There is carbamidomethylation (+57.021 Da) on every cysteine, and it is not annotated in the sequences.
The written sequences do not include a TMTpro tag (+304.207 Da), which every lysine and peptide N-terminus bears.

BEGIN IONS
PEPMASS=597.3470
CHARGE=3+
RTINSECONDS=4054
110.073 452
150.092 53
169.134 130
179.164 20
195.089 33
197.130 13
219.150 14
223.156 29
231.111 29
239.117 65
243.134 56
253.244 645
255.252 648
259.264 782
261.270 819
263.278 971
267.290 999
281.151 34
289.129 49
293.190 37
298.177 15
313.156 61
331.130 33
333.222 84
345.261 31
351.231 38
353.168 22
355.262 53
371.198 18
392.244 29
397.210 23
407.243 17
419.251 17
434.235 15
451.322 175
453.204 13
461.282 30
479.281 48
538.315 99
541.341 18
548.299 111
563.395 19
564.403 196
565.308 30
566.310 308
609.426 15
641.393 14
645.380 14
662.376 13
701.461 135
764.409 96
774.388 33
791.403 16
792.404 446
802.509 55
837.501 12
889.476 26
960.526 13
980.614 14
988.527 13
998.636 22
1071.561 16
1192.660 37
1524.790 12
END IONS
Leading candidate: SSSPEPVTHLK, probability 99%
Molecular formula: C67[13C]14H134N16[15N]4O24 | Error: -2.2 ppm | Taxon: Cricetulus griseus | Neutral mass: 1789.019 Da | Order not fixed by the main ion series: P4-E5, P6-V7
Peak annotations: imm H 110.073, internal PVT 298.177, y3^2 351.231, b1 392.244, y1 451.322, b2 479.281, a3 538.315, b3-18 548.299, y2 564.403, b3 566.310, y3 701.461, a5 764.409, b5-18 774.388, b5 792.404, y4 802.509, a7 960.526, y6-18 980.614, b7 988.527, y6 998.636, b8-18 1071.561

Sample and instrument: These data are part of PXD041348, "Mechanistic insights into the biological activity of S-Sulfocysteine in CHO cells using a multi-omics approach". Sample origin: Cricetulus griseus. Sample conditions: run type: fraction series; strain: CHO-K1 GS; material: cells; extract: tryptic peptides, high pH reversed-phase fraction; fraction: fraction 3. Enzymatic digestion was performed using trypsin. Mass spectrometer: timsTOF Pro.